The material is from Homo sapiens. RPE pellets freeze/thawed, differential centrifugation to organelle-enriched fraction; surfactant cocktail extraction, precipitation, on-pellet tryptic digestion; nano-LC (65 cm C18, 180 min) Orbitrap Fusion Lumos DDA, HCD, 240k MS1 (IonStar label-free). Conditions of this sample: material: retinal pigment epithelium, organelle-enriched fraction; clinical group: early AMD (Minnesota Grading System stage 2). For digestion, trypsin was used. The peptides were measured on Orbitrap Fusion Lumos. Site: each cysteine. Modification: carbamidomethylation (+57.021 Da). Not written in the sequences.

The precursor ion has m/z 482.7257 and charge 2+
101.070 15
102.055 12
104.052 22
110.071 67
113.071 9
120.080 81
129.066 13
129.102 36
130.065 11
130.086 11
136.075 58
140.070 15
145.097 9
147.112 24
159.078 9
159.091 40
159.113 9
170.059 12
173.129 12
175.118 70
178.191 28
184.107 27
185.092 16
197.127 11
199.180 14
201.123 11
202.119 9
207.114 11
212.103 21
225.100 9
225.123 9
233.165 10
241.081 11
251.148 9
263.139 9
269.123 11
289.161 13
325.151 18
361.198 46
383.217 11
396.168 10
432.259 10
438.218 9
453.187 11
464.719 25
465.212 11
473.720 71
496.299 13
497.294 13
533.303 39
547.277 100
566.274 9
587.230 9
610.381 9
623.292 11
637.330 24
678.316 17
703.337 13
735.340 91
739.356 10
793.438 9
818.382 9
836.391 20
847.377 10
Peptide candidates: {"QTGMWWR": "very high, 99%"}
Modifications: none
Molecular formula: C44H61N13O10S
Calculated monoisotopic mass: 963.4385 Da
Stretches of unproven order: none
Matched peaks: {"a1+": 101.070, "imm M": 104.052, "imm W": 159.091, "y1+": 175.118, "a2+": 202.119, "b2-H2O+": 212.103, "b3-H2O+": 269.123, "y2+": 361.198, "parent-H2O++": 473.720, "y3+": 547.277, "b5-NH3+": 587.230, "y4+": 678.316, "y5+": 735.340, "y6-H2O+": 818.382, "y6+": 836.391}